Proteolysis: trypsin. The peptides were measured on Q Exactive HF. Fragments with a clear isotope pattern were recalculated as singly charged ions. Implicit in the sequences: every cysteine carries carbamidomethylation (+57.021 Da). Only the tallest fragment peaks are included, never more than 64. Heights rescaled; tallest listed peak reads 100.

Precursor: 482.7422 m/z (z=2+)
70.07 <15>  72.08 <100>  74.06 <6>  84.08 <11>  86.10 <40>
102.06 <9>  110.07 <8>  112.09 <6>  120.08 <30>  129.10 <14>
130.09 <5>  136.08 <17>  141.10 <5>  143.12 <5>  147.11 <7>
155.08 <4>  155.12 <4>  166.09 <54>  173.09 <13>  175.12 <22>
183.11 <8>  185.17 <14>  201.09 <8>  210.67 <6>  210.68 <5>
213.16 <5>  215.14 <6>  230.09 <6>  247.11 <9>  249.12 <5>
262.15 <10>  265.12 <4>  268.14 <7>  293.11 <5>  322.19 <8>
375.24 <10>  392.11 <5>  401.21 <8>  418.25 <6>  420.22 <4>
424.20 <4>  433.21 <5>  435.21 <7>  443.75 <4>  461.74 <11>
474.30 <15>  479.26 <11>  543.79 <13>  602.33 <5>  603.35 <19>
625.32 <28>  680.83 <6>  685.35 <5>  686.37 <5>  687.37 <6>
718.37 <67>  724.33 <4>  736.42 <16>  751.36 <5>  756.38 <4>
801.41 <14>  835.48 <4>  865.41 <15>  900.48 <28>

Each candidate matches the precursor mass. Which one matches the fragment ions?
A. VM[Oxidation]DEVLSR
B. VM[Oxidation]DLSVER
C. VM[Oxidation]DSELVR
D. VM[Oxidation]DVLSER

Answer A: VM[Oxidation]DEVLSR. Matching the b and y ions to the spectrum gives 9 for A, 6 for B, 6 for C and 6 for D.

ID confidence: 99%
Explained peaks: Imm-V at 72.08, Imm-L/I at 86.10, Imm-E at 102.06, Imm-R-NH3 at 112.09, y1 at 175.12, b2-CH4SO at 183.11, b2 at 247.11, y2 at 262.15, y3 at 375.24, internal M[Oxidation]DE at 392.11, y7-CH4SO(2+) at 401.21, y7-H2O(2+) at 424.20, y7(2+) at 433.21, y4 at 474.30, y5 at 603.35, y6 at 718.37, y7-CH4SO at 801.41, y7 at 865.41